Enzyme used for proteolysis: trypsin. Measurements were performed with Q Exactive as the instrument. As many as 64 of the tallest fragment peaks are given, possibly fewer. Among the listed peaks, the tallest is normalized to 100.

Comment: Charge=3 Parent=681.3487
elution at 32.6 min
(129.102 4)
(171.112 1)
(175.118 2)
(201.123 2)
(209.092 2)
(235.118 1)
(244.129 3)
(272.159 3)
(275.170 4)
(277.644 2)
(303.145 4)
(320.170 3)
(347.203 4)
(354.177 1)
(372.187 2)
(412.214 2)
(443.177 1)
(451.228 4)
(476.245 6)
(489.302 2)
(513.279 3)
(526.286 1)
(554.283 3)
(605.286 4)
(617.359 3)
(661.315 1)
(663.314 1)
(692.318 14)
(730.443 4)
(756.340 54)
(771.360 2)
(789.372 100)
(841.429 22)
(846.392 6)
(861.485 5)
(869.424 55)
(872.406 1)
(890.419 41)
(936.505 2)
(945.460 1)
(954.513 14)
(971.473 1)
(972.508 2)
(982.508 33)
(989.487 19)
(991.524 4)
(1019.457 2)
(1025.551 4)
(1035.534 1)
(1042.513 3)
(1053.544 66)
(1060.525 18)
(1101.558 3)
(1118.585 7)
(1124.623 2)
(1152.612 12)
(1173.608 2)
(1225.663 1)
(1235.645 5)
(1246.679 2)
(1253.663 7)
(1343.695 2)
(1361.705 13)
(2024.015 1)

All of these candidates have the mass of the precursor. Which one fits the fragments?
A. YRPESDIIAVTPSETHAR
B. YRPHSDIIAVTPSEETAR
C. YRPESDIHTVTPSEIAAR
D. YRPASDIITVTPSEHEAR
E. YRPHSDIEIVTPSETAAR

B, that is, YRPHSDIIAVTPSEETAR.

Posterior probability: 0.99
Marked peaks: y(1) (175.118), y(3) (347.203), y(4) (476.245), y(5) (605.286), y(5)++ (303.145), y(6) (692.318), y(7) (789.372), y(8) (890.419), y(9) (989.487), y(10) (1060.525), y(11) (1173.608), b(2) (320.170), b(4) (554.283), b(4)++ (277.644), b(6) (756.340), b(7) (869.424), b(8) (982.508), b(9) (1053.544), b(10) (1152.612), b(11) (1253.663), y(7)-H2O (771.360), y(8)-H2O (872.406), y(9)-H2O (971.473), y(10)-H2O (1042.513), b(9)-H2O (1035.534), b(11)-H2O (1235.645), a(4) (526.286), a(7) (841.429), a(8) (954.513), a(9) (1025.551), a(10) (1124.623), a(11) (1225.663), AV internal (171.112), VT internal (201.123), PH internal (235.118), AVT internal (272.159), PSEE internal (443.177)